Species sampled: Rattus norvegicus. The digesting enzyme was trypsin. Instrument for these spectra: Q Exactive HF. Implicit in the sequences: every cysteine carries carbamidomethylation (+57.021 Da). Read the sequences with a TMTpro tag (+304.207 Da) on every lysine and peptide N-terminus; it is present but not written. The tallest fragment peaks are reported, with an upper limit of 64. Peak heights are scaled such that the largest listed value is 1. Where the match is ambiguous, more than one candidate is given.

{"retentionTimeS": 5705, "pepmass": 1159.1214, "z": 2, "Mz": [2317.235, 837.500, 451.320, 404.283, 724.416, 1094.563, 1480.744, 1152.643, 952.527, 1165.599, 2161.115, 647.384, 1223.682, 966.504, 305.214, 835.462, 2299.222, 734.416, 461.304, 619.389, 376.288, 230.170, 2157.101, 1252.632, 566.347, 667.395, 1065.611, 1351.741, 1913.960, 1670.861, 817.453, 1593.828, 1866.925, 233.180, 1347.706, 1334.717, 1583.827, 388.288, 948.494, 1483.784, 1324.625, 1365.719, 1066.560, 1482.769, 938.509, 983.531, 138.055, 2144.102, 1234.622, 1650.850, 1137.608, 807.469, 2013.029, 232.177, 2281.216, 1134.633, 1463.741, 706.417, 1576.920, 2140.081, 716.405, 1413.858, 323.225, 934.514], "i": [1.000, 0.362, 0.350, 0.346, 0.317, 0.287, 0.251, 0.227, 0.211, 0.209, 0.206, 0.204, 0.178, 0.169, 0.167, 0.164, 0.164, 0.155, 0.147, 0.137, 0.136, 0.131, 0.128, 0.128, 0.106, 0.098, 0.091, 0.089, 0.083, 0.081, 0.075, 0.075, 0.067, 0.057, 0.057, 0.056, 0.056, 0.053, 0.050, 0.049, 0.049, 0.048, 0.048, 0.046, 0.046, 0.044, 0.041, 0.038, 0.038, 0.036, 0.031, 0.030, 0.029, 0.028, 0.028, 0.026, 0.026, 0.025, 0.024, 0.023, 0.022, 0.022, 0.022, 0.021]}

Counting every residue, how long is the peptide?
Number of residues: 16.

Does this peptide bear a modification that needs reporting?
No, none to report.

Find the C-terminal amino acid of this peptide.
K, that is, lysine.

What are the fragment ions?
[(451.320, "y1+ +K"), (566.347, "y2+ +D"), (667.395, "y3+ +T"), (724.416, "y4+ +G"), (837.500, "y5+ +L"), (952.527, "y6+ +D"), (1065.611, "y7+ +L"), (1152.643, "y8+ +S"), (1223.682, "y9+ +A"), (1351.741, "y10+ +Q"), (1482.769, "y11+ +M"), (1583.827, "y12+ +T"), (1670.861, "y13+ +S"), (1913.960, "y15+ +GW"), (404.283, "b1+ +V"), (461.304, "b2+ +G"), (647.384, "b3+ +W"), (734.416, "b4+ +S"), (835.462, "b5+ +T"), (966.504, "b6+ +M"), (1094.563, "b7+ +Q"), (1165.599, "b8+ +A"), (1252.632, "b9+ +S"), (1365.719, "b10+ +L"), (1480.744, "b11+ +D"), (1593.828, "b12+ +L"), (1650.850, "b13+ +G"), (1866.925, "b15+ +TD"), (934.514, "y6-H2O+"), (1134.633, "y8-H2O+"), (1334.717, "y10-NH3+"), (716.405, "b4-H2O+"), (817.453, "b5-H2O+"), (948.494, "b6-H2O+"), (1234.622, "b9-H2O+"), (1347.706, "b10-H2O+"), (376.288, "a1+"), (619.389, "a3+"), (706.417, "a4+"), (807.469, "a5+"), (938.509, "a6+"), (1137.608, "a8+"), (2317.235, "prec+"), (305.214, "tag ion"), (1483.784, "y11+ isotope")]

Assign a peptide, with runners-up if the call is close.
VGWSTMQASLDLGTDK (prob. 99%)

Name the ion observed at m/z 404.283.
What appears at m/z 404.283 is b1+, namely the first residue (V), charge 1+.

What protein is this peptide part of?
ATP-dependent RNA helicase DDX1 (Ddx1, Q641Y8), residues 147 to 162.

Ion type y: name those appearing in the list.
y1, y2, y3, y4, y5, y6, y7, y8, y9, y10, y11, y12, y13 and y15.